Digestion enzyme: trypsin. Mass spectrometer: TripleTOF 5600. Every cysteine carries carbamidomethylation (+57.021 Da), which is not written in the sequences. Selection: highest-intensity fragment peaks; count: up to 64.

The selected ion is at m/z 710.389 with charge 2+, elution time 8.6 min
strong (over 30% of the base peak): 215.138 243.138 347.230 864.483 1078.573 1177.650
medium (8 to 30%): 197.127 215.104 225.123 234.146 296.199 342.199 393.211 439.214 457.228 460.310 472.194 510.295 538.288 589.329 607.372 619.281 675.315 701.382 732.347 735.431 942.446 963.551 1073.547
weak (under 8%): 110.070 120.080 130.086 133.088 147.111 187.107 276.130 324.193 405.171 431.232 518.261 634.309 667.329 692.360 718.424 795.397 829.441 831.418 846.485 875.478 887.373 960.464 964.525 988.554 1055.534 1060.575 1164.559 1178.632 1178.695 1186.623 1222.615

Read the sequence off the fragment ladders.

Precursor at m/z 710.389 and 2+, hence neutral mass 1418.763 Da.

For the y series, read from the C-terminus and start from water plus a proton (19.018):
y1 147.111: +128.093 = K
y2 234.146: +87.035 = S
y3 347.230: +113.084 = L/I
y4 460.310: +113.080 = L/I
y5 607.372: +147.062 = F
y6 735.431: +128.059 = Q
y7 864.483: +129.052 = E
y8 963.551: +99.068 = V
y9 1078.573: +115.022 = D
y10 1177.650: +99.077 = V
Final y -> MH+: 242.12 = perhaps E + L/I, or K + N, or N + Q (order unknown)

The b-ion series, read from the N-terminus, with a start of 1.007 (one proton):
b2 243.138: +242.131 = perhaps E + L/I, or K + N (order unknown)
b3 342.199: +99.061 = V
b4 457.228: +115.029 = D
b 960.464: +503.236 = an unread stretch
b 1073.547: +113.083 = L/I
b 1186.623: +113.076 = L/I
MH+ less water exceeds the last b ion by 215.14, corresponding to perhaps K + S (order unknown)

Sequence with mass gaps: [242.131]VDVEQFLLSK. Any L could be I.

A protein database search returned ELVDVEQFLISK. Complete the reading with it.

Gap 242.131 -> EL (242.127)
Calculated mass 1418.766 Da; observed 1418.763 Da.

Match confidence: very strong
Fragment ions:
y1: 147.111
y2: 234.146
y3: 347.230
y4: 460.310
y5: 607.372
y6: 735.431
y7: 864.483
y8: 963.551
y9: 1078.573
y10: 1177.650
y10++: 589.329
b2: 243.138
b3: 342.199
b4: 457.228
b8: 960.464
b9: 1073.547
b10: 1186.623
y1-NH3: 130.086
y6-NH3: 718.424
y7-H2O: 846.485
y9-H2O: 1060.575
b2-H2O: 225.123
b3-H2O: 324.193
b4-H2O: 439.214
b5-H2O: 538.288
b6-H2O: 667.329
b7-H2O: 795.397
b8-H2O: 942.446
b9-H2O: 1055.534
a2: 215.138
precursor-H2O++: 701.382
int. EQFL: 518.261
imm. F: 120.080